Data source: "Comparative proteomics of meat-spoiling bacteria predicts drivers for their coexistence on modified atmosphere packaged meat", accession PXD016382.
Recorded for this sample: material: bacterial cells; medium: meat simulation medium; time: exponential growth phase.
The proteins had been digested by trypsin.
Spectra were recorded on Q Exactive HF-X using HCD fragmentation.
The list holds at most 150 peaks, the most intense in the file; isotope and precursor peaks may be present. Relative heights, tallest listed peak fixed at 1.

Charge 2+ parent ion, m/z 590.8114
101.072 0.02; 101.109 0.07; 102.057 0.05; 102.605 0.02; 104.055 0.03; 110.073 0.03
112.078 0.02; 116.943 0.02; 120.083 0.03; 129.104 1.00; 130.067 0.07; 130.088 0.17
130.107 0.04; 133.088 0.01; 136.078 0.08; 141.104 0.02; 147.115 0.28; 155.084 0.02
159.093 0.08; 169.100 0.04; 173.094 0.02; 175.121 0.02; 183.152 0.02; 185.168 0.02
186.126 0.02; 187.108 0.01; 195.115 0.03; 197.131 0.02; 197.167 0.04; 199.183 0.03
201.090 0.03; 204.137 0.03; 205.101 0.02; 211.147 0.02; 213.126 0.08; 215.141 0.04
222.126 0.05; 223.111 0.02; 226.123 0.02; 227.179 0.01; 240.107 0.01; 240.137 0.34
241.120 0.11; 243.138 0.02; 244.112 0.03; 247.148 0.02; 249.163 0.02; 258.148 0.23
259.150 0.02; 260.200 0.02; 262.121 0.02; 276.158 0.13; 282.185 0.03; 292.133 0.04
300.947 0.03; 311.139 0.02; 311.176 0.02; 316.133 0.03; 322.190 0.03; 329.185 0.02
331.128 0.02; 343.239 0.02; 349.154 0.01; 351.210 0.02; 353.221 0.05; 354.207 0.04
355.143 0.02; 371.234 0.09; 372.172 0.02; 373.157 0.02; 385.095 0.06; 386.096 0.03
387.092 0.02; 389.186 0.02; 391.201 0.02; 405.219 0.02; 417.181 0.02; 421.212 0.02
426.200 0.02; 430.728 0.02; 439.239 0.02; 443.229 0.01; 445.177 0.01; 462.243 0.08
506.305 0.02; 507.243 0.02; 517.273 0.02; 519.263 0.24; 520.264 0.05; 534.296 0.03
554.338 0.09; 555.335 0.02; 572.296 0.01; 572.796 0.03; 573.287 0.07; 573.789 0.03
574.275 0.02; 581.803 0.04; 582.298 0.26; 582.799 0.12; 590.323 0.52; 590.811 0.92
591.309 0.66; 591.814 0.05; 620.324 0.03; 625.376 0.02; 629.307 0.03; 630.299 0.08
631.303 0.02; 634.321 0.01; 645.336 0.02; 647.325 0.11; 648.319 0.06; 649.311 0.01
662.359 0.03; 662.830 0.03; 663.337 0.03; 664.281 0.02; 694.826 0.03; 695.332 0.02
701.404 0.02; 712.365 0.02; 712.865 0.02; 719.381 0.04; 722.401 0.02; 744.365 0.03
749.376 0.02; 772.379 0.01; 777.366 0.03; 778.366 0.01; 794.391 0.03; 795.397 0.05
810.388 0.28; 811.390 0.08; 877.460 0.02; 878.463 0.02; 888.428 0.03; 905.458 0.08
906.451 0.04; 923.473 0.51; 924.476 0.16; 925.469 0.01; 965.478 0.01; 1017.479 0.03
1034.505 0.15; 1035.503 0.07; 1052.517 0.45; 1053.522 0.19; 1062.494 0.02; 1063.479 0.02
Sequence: KELYQGWEK
Posterior probability: 0.99
Other possibilities: none in contention
Elemental formula: C55H81N13O16
Precursor mass error: +13.4 ppm
Explained intensity: 74%
Protein match: Glycerol kinase (glpK, A0AAW8RBP6)
Organism: Carnobacterium divergens
Stretches of unproven order: none
Peaks accounted for: 101.07 -> Imm-Q, 101.11 -> a1, 102.06 -> Imm-E, 129.10 -> y1-H2O, 130.09 -> y1-NH3, 130.11 -> y1-H2O iso1, 136.08 -> Imm-Y, 147.12 -> y1, 159.09 -> Imm-W, 215.14 -> internal EL-CO, 240.14 -> b2-H2O, 241.12 -> b2-NH3, 243.14 -> internal EL, 244.11 -> internal GW, 258.15 -> b2, 259.15 -> b2 iso1, 276.16 -> y2, 292.13 -> internal YQ, 316.13 -> internal WE, 343.24 -> a3, 349.15 -> internal YQG, 353.22 -> b3-H2O, 354.21 -> b3-NH3, 355.14 -> internal GWE-H2O, 371.23 -> b3, 372.17 -> internal QGW, 373.16 -> internal GWE, 405.22 -> internal LYQ, 462.24 -> y3, 506.31 -> a4, 517.27 -> b4-NH3, 519.26 -> y4, 520.26 -> y4 iso1, 534.30 -> b4, 581.80 -> precursor-H2O^2, 582.30 -> precursor-NH3^2, 582.80 -> precursor-NH3^2 iso1, 590.81 -> precursor^2, 591.31 -> precursor^2 iso1, 591.81 -> precursor^2 iso2, 629.31 -> y5-H2O, 630.30 -> y5-NH3, 631.30 -> y5-NH3 iso1, 645.34 -> b5-NH3, 647.33 -> y5, 662.36 -> b5, 719.38 -> b6, 810.39 -> y6, 811.39 -> y6 iso1, 888.43 -> b7-NH3, 905.46 -> b7, 923.47 -> y7, 924.48 -> y7 iso1, 1017.48 -> b8-NH3, 1034.51 -> b8, 1035.50 -> b8 iso1, 1052.52 -> y8, 1053.52 -> y8 iso1